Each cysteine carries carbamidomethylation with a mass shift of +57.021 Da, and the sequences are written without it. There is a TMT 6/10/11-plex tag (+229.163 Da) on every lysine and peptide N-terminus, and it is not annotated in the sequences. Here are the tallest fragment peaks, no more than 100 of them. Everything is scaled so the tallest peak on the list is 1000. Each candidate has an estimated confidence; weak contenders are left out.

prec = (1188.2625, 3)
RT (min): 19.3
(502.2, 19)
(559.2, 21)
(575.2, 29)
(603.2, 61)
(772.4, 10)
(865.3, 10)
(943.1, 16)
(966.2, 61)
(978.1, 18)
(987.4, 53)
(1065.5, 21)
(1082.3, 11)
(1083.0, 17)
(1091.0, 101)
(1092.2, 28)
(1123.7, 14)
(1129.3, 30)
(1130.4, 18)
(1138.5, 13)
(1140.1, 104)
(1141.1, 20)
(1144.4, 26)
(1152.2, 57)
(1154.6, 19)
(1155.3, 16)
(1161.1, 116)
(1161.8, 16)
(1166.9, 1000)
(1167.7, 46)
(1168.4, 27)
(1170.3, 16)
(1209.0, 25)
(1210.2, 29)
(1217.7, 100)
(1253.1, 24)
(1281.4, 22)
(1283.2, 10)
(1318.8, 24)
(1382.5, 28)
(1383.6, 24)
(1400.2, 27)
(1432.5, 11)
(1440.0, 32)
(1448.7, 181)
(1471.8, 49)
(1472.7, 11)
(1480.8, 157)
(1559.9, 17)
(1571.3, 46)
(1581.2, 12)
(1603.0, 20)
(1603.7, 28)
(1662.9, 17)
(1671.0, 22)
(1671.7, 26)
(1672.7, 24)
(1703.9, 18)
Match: QSGTPPGM(+15.99)GAPGVPGAAGVGGAGGREPSTASGGGQLNR (90%)
Molecular formula: C143[13C]4H241N48[15N]O52S
Theoretical neutral mass: 3561.7545 Da
Precursor error: +3.1 ppm
Share of listed intensity explained: 29%
Taxon: Homo sapiens
Order taken from the database: S2-T4, P5-M8, P11-G12, P14-G20, G21-E26, P27-R38
Fragment annotation: 1144.4: y12, 1671.7: y18, 1091.0: y25^2, 1140.1: y26^2, 1217.7: y28^2, 1253.1: y29^2, 1281.4: y30^2, 1480.8: y34^2, 987.4: y34^3, 1603.7: y37^2, 603.2: b4, 1129.3: b10, 1382.5: b13, 1210.2: b26^2, 575.2: a4, 1130.4: b10 M+1, 1672.7: y18 M+1

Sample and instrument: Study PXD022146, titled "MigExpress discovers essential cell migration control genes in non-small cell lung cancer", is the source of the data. The sample material stems from Homo sapiens. The sample: material: cultured cells (cell lysate); medium: RPMI with 10% FBS. Proteins were digested with trypsin. Mass spectrometer Orbitrap Fusion Lumos, fragmentation CID. Expect fragment mass errors of up to 0.5 m/z.